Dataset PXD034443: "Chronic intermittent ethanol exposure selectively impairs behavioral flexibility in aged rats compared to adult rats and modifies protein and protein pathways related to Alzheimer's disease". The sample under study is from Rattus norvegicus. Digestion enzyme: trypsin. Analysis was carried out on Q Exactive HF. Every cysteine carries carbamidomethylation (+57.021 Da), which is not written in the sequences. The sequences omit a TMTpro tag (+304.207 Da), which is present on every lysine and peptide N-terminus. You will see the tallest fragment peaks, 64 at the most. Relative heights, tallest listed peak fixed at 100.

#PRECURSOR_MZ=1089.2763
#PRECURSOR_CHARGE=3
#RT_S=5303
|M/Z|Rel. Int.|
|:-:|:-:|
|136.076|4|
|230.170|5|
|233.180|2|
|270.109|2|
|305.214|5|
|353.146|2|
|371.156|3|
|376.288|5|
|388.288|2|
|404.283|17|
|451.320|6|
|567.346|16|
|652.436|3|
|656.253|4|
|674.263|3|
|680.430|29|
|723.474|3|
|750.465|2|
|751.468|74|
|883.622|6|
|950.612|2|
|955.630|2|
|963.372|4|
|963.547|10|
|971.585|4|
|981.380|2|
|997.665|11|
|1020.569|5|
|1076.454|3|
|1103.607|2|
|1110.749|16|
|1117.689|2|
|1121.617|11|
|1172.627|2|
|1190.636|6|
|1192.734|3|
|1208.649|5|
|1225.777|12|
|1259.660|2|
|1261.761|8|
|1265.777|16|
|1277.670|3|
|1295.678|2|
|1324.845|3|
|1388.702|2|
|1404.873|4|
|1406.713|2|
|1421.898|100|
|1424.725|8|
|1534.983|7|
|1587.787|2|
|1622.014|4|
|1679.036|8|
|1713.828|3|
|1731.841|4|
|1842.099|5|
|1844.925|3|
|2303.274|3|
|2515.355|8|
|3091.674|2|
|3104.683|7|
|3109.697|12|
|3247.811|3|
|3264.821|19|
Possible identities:
- VYLAPDGTSSEYGSIPVDINKK (prob. 99%)
Mass error: +0.2 ppm
Explained intensity: 79%
Bond coverage: 20 of 21
Source protein: Plexin-B2 (Plxnb2, A6K7K6)
Protein positions: 420-441
Protein's organism: Rattus norvegicus
Precursor neutral mass: 3264.807 Da
Residues the ladder does not order: P5-D6
Peak labels: imm. Y at 136.076; internal PDG at 270.109; intact tag at 305.214; internal PDGT at 371.156; a1 at 376.288; b1 at 404.283; y1 at 451.320; b2 at 567.346; a3 at 652.436; b3 at 680.430; a4 at 723.474; b4 at 751.468; y2 at 883.622; b6 at 963.547; internal PVDINK at 971.585; y3 at 997.665; b7 at 1020.569; b8-H2O at 1103.607; y4 at 1110.749; b8 at 1121.617; b9-H2O at 1190.636; b9 at 1208.649; y5 at 1225.777; b10-H2O at 1277.670; b10 at 1295.678; y6 at 1324.845; y7-NH3 at 1404.873; b11-H2O at 1406.713; y7 at 1421.898; b11 at 1424.725; y8 at 1534.983; b12 at 1587.787; y9 at 1622.014; y10 at 1679.036; b14-H2O at 1713.828; b14 at 1731.841; y11 at 1842.099; b15 at 1844.925; y16 at 2303.274; y18 at 2515.355